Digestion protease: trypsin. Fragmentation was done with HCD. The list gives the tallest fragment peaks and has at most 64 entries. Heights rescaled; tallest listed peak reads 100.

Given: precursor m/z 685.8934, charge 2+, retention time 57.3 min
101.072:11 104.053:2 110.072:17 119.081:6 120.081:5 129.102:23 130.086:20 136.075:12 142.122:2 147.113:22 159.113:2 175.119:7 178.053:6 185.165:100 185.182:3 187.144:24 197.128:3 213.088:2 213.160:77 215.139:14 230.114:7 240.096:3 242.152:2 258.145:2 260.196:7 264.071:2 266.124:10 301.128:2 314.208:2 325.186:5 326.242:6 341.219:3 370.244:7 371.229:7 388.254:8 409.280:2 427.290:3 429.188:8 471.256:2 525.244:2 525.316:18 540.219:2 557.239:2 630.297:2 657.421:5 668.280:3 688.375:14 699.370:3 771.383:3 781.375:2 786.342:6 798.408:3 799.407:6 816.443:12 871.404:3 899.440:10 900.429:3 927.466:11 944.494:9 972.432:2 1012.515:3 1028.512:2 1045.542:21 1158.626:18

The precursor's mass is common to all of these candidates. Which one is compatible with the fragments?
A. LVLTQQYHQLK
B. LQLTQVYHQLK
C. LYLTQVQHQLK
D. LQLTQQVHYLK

A - LVLTQQYHQLK. Per candidate, the matched b and y ions number 12 for A, 6 for B, 4 for C and 3 for D.

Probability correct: 99%
Labelled peaks: 185.165 is a2+, 213.160 is b2+, 187.144 is int(LT-CO), 129.102 is y1-H2O+, 147.113 is y1+, 1045.542 is y8+, 130.086 is y1-NH3+, 1158.626 is y9+, 525.316 is y4+, 110.072 is H immonium, 688.375 is y5+, 215.139 is int(LT), 136.075 is Y immonium, 816.443 is y6+, 101.072 is Q immonium, 927.466 is y7-NH3+, 266.124 is int(HQ), 944.494 is y7+, 429.188 is int(QYH), 388.254 is y3+, 260.196 is y2+, 370.244 is y3-H2O+, 230.114 is int(TQ), 371.229 is y3-NH3+, 799.407 is y6-NH3+, 326.242 is b3+, 427.290 is b4+, 197.128 is int(LT-H2O), 1028.512 is y8-NH3+, 314.208 is int(VLT), 471.256 is int(LTQQ), 301.128 is int(YH), 242.152 is int(QL), 409.280 is b4-H2O+